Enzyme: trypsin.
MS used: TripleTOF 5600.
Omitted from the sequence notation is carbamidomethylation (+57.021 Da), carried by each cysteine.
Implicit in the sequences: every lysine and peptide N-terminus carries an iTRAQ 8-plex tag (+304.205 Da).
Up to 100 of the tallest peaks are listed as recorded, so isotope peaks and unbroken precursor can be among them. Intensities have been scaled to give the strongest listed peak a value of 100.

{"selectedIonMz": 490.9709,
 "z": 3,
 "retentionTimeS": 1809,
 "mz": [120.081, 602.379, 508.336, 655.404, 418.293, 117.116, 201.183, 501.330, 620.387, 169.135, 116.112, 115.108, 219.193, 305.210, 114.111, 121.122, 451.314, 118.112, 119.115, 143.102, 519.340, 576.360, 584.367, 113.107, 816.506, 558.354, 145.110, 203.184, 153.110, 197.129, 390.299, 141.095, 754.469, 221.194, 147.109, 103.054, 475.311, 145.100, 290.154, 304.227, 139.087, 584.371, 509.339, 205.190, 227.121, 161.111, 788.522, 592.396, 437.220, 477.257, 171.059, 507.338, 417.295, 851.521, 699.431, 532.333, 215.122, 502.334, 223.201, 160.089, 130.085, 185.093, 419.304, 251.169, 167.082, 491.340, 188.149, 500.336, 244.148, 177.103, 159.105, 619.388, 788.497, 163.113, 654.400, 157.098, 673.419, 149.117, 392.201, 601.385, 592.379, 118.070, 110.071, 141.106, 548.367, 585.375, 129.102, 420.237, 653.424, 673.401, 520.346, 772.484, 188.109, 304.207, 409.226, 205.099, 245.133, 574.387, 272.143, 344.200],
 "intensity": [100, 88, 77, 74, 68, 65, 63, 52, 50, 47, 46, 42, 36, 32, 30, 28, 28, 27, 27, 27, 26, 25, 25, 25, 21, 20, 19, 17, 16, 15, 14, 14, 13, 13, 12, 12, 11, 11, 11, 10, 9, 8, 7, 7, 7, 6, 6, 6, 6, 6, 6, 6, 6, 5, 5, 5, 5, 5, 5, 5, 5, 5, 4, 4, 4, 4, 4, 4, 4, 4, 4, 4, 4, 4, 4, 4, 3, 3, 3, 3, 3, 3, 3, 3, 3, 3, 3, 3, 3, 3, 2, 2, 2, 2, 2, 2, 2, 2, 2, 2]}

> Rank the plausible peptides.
{"LTTPVFGK": 0.99}

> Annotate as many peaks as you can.
ion	m/z
reporter	113.107
reporter	114.111
reporter	115.108
reporter	116.112
reporter	117.116
reporter	118.112
reporter	119.115
reporter	121.122
internal-PV	197.129
whole tag	305.210
a1	390.299
b1	418.293
y1	451.314
b2-H2O	501.330
b2-H2O isotope	502.334
y2	508.336
y2 isotope	509.339
b2	519.340
b2 isotope	520.346
a3	592.396
b3-H2O	602.379
b3	620.387
y3	655.404
b4-H2O	699.431
y4	754.469
b5	816.506
y5	851.521

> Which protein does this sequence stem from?
Lanosterol 14-alpha demethylase (Cyp51a1, Q8K0C4), residues 134 to 141.

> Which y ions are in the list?
y1, y2, y3, y4 and y5.

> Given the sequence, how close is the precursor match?
Since the calculated m/z is 490.9762, the error works out to -10.8 ppm.